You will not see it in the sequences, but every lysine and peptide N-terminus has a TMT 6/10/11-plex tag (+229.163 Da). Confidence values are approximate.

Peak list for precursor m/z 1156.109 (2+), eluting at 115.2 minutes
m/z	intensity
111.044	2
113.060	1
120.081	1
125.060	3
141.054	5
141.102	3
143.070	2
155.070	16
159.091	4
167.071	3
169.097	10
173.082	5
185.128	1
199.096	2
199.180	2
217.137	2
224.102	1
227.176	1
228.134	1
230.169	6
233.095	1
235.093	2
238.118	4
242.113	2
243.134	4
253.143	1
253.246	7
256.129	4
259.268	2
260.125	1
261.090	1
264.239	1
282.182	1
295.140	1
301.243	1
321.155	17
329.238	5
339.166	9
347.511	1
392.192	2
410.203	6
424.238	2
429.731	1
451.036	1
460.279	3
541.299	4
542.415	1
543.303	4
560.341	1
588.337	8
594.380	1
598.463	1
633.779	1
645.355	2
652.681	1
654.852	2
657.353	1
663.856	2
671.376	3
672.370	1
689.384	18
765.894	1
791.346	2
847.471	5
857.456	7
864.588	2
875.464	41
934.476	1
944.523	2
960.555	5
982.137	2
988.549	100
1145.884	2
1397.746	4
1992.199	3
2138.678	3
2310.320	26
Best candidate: VMQTWLPASTALLEMMIF (confidence 90%)
Mods: only the fixed ones; Intensity explained: 62%; Backbone bonds with an ion: 6 of 17; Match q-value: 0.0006; Peptide ends: one end was not made by the enzyme
Identified fragments: b6 = 988.549 | b5 = 875.464 | b4 = 689.384 | internal PA = 169.097 | b3 = 588.337 | b5-H2O = 857.456 | whole tag = 230.169 | a5 = 847.471 | b1 = 329.238 | a6 = 960.555 | internal PAS = 256.129 | internal PAS-H2O = 238.118 | b11-H2O = 1397.746 | Imm-W = 159.091 | internal LE = 243.134 | internal PASTAL = 541.299 | b2 = 460.279 | internal PA-CO = 141.102 | b4-H2O = 671.376 | internal LL-CO = 199.180 | internal AST-H2O = 242.113 | internal LPA = 282.182 | internal LL = 227.176 | internal EM-CO = 233.095 | a3 = 560.341 | internal AL = 185.128 | Imm-F = 120.081 | internal EM = 261.090 | a1 = 301.243 | internal AST = 260.125

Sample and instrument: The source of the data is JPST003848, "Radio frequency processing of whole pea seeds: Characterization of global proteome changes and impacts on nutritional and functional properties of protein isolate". The sample was taken from Lathyrus oleraceus subsp. oleraceus. Protease for the digest: trypsin. The peptides were measured on Q Exactive.